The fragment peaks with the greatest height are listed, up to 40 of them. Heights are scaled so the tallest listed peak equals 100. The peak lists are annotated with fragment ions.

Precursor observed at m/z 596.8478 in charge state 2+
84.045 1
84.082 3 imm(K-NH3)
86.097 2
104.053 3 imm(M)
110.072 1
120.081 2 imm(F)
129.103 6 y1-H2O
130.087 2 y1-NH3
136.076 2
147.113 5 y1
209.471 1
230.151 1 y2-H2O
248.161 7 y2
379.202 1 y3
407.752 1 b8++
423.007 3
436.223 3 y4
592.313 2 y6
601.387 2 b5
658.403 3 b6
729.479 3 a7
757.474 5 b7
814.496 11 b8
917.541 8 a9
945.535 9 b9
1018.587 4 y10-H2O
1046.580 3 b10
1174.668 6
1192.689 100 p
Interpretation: RVFVVGVGMTK
Conf.: 99%
Monoisotopic mass: 1191.6798 Da
Precursor mass error: +1.0 ppm
Intensity explained: 92%
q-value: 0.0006
From protein: Sterol carrier protein 2 (SCP2, P22307)
Protein positions: 13-23
Taxon: Homo sapiens
Neutral mass: 1191.681 Da
Stretches of unproven order: R1-V5

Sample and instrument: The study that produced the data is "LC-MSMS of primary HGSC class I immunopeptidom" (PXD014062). Species sampled: Homo sapiens. Sample details: material: ovarian tumor tissue; clinical group: high-grade serous ovarian carcinoma; extract: MHC class I immunoprecipitated peptides (W6/32). Which protease was used? None; the peptides were measured undigested. Source instrument: Q Exactive HF.